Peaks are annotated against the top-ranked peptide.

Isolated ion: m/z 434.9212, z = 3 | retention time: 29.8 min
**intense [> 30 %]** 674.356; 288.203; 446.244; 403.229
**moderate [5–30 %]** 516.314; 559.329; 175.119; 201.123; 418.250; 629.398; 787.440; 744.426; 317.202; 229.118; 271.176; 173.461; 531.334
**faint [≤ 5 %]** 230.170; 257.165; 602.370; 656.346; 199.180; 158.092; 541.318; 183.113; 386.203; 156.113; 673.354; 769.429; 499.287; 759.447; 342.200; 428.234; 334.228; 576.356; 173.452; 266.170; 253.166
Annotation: 175.12 y1 +R | 288.20 y2 +I | 403.23 y3 +D | 516.31 y4 +L | 629.40 y5 +L | 744.43 y6 +D | 317.20 b1 +(tmt)-S | 446.24 b2 +E | 559.33 b3 +I | 674.36 b4 +D | 787.44 b5 +L | 158.09 y1-NH3 | 271.18 y2-NH3 | 386.20 y3-NH3 | 499.29 y4-NH3 | 428.23 b2-H2O | 541.32 b3-H2O | 656.35 b4-H2O | 769.43 b5-H2O | 418.25 a2 | 531.33 a3 | 759.45 a5 | 201.12 int ID-CO | 229.12 int ID | 342.20 int IDL | 230.17 intact tag
Possible identities:
#1 (tmt)-SEIDLLDIR (99%)
Monoisotopic mass: 1301.7394 Da; Intensity explained: 94%; Bonds covered: 8 of 8; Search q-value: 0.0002; Protein match: Annexin A3 (ANXA3, P12429); Location: 280-288; Protein's organism: Homo sapiens

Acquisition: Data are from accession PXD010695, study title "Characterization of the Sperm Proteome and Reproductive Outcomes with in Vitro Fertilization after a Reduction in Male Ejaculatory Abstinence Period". This sample is of Homo sapiens origin. Sample details: material: sperm from semen; clinical group: normal. Protein digestion was performed with trypsin. Instrument: Orbitrap Fusion; fragmentation: HCD.